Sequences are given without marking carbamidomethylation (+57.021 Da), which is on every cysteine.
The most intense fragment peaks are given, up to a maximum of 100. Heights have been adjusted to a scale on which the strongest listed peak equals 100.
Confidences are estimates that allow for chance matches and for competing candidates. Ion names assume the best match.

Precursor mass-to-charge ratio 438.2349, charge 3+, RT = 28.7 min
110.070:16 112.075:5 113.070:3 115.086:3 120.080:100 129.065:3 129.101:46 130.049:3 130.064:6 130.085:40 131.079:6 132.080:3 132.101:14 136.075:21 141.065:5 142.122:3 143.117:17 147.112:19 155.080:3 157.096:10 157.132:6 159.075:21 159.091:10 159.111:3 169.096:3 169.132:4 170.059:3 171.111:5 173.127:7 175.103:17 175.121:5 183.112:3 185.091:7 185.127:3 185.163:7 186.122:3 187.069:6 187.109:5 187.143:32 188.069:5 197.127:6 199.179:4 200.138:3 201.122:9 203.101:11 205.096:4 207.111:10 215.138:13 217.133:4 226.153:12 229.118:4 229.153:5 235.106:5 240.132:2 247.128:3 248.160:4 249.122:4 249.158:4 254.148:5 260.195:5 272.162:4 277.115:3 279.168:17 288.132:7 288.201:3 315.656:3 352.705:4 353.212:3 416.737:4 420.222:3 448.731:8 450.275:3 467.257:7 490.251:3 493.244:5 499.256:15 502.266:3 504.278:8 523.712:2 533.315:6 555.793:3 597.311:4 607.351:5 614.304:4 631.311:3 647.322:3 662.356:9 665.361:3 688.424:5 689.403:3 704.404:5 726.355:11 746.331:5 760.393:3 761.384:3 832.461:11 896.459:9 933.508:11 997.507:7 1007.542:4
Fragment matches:
120.080 → F immonium
129.101 → y1-H2O
130.085 → y1-NH3
147.112 → y1
175.103 → a2
499.256 → y8 2+
832.461 → y7-CH4SO
203.101 → b2
726.355 → y5
933.508 → y8-CH4SO
662.356 → y5-CH4SO
896.459 → y7
448.731 → y7 2+
467.257 → y8-CH4SO 2+
185.091 → b2-H2O
997.507 → y8
533.315 → y4-CH4SO
597.311 → y4
217.133 → y3-NH3 2+
420.222 → y6 2+
490.251 → y8-H2O 2+
450.275 → y3
555.793 → y9 2+
Call: TTITGLEM(ox)FRK, almost certain, 99%
Modifications: oxidation on M8 | Chemical formula: C57H97N15O18S | Mass error: -2.1 ppm | Intensity explained: 44% | Termini: one end was not made by the enzyme

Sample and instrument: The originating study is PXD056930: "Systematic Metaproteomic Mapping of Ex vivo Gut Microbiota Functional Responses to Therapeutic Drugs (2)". Sample details: organism: human gut metagenome; material: feces (ex vivo cultured gut microbiota). The protease here was trypsin. MS/MS on Orbitrap Exploris 480, fragmentation by HCD.